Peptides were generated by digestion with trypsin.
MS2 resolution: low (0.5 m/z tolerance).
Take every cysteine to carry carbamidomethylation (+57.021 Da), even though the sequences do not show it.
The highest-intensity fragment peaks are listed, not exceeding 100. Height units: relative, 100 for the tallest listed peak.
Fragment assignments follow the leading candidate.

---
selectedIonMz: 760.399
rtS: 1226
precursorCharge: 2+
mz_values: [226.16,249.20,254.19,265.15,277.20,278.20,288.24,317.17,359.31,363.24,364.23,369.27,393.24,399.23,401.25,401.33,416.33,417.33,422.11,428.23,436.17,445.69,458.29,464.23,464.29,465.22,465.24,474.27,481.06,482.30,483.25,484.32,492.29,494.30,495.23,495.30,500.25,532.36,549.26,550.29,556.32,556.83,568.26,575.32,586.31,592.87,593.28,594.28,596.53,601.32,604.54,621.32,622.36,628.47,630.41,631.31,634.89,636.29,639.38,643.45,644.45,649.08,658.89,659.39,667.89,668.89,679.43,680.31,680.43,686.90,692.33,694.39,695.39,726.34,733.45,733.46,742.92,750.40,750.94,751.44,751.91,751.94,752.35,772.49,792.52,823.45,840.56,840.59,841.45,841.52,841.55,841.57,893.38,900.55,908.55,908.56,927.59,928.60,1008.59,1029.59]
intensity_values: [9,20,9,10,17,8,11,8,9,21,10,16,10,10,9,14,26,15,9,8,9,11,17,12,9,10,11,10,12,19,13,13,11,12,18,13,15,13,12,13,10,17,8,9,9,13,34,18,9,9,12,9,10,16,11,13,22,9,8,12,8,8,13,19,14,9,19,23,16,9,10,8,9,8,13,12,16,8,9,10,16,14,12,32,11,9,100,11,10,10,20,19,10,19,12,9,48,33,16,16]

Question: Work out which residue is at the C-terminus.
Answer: The residue is lysine (K).

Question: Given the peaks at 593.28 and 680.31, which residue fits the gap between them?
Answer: The step is 87.03; serine (S) has residue mass 87.03 and matches it.

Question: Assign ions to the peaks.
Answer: 359.31 y3+, 416.33 y4+, 464.23 b4+, 575.32 b5-H2O+, 593.28 b5+, 594.28 b5+ isotope, 628.47 y6+, 680.31 b6+, 751.44 precursor-H2O++, 840.56 y8+, 927.59 y9+, 928.60 y9+ isotope

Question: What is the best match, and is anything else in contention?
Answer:
#1 FGMQESPDLVGVLK, 90%

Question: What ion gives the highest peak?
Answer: At m/z 840.56 the ion is y8+, which denotes the last 8 residues (PDLVGVLK), charge 1+.

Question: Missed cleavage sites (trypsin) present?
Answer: Missed cleavages: none.